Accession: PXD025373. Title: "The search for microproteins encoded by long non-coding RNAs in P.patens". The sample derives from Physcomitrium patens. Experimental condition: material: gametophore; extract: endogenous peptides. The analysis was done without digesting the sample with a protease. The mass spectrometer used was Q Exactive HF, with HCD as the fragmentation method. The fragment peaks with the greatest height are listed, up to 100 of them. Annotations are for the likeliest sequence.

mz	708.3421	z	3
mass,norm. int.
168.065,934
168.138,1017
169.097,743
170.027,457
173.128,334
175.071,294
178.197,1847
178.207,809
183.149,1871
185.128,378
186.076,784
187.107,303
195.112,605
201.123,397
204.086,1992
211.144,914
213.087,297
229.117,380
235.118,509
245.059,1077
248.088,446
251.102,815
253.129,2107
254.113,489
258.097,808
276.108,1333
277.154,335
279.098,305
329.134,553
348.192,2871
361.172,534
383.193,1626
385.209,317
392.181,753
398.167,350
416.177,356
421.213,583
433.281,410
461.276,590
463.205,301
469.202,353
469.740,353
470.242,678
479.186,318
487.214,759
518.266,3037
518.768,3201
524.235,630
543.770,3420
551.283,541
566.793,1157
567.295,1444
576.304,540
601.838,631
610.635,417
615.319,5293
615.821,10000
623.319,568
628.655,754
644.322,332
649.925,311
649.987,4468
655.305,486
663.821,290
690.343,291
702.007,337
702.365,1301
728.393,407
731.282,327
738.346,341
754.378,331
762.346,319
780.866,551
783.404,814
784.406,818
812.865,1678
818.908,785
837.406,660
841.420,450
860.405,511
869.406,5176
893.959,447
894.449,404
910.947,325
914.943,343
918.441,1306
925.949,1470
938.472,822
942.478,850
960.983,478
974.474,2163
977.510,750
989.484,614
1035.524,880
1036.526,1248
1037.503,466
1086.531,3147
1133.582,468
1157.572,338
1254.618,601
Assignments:
- 869.406: b_10+
- 543.770: y_10++
- 1086.531: y_10+
- 918.441: y_8+
- 702.365: y_6+
- 818.908: y_16++
- 487.214: b_6+
- 989.484: y_9+
- 1254.618: y_12+
- 655.305: b_8+
- 1037.503: b_12+
- 416.177: b_5+
- 469.202: b_6-H2O+
- 398.167: b_5-H2O+
- 1157.572: y_11+
- 754.378: b_9+
Top hit: AAADSAPAVDPAPASEPVEETK
Conf.: good, 90%
Next best: none
PTMs: none | Mass error: -1.0 ppm | Taxon: Physcomitrium patens | Measured neutral mass: 2122.004 Da